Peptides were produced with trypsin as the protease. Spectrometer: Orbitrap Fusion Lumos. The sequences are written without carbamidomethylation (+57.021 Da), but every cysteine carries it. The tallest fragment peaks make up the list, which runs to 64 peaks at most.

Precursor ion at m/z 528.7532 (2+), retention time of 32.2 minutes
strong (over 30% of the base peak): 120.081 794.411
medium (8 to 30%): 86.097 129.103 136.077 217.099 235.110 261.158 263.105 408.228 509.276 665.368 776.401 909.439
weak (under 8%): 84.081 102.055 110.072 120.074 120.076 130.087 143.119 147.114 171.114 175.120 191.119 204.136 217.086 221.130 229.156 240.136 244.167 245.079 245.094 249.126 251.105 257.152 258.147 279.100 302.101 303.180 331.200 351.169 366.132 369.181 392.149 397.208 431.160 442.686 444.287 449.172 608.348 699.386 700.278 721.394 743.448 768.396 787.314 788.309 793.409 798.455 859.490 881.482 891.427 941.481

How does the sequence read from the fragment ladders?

With m/z 528.7532 and charge 2+, the precursor has a neutral mass of 1055.492 Da.

y ladder (C-terminus first), start = water + proton (19.018):
y1 147.114: +128.096 = K
y2 204.136: +57.022 = G
y3 261.158: +57.022 = G
y4 408.228: +147.070 = F
y5 509.276: +101.048 = T
y6 608.348: +99.072 = V
y7 665.368: +57.020 = G
y8 794.411: +129.043 = E
y9 909.439: +115.028 = D
Gap from the last y ion to MH+: 147.06 = F

b ions, from the N-terminus, starting at a proton (1.007):
b2 263.105: +262.098 = maybe D + F, or M + M; order not shown
b3 392.149: +129.044 = E
b4 449.172: +57.023 = G

The matched sequence, FDEGVTFGGK, has a theoretical mass of 1055.492 Da.

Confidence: 0.99
Peak labels:
* 147.114 = y1+
* 204.136 = y2+
* 261.158 = y3+
* 408.228 = y4+
* 509.276 = y5+
* 608.348 = y6+
* 665.368 = y7+
* 794.411 = y8+
* 909.439 = y9+
* 263.105 = b2+
* 392.149 = b3+
* 449.172 = b4+
* 129.103 = y1-H2O+
* 130.087 = y1-NH3+
* 776.401 = y8-H2O+
* 891.427 = y9-H2O+
* 245.094 = b2-H2O+
* 431.160 = b4-H2O+
* 235.110 = a2+
* 217.086 = internal DE-CO
* 221.130 = internal TF-CO
* 240.136 = internal GVT-H2O
* 245.079 = internal DE
* 249.126 = internal TF
* 258.147 = internal GVT
* 302.101 = internal DEG
* 84.081 = immonium K-NH3
* 102.055 = immonium E
* 120.081 = immonium F